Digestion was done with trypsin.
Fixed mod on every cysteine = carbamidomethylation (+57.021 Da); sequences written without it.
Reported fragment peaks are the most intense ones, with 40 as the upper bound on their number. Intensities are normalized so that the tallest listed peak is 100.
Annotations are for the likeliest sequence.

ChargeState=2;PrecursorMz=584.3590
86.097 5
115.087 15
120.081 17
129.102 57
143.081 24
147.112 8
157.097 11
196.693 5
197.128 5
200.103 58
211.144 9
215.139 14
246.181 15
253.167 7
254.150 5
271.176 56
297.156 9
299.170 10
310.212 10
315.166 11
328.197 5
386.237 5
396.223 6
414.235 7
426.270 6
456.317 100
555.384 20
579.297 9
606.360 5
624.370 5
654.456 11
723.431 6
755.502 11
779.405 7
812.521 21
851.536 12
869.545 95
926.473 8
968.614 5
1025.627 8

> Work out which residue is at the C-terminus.
Residue: lysine (K).

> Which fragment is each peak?
147.112 -> y1 +K | 246.181 -> y2 +V | 456.317 -> y4 +PI | 555.384 -> y5 +V | 654.456 -> y6 +V | 755.502 -> y7 +T | 812.521 -> y8 +G | 869.545 -> y9 +G | 968.614 -> y10 +V | 1025.627 -> y11 +G | 143.081 -> b2 +AA | 200.103 -> b3 +G | 299.170 -> b4 +V | 129.102 -> y1-18 | 851.536 -> y9-18 | 426.270 -> y9-18^2 | 115.087 -> a2 | 271.176 -> a4 | 157.097 -> GV internal | 197.128 -> VP internal | 211.144 -> PI internal | 310.212 -> VPI internal | 315.166 -> VGGT internal | 86.097 -> L/I immonium

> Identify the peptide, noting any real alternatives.
* AAGVGGTVVPIVK, almost certain

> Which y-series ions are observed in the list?
y1, y2, y4, y5, y6, y7, y8, y9, y10 and y11.

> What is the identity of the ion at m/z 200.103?
m/z 200.103 is b3: the first 3 residues (AAG), charge 1+.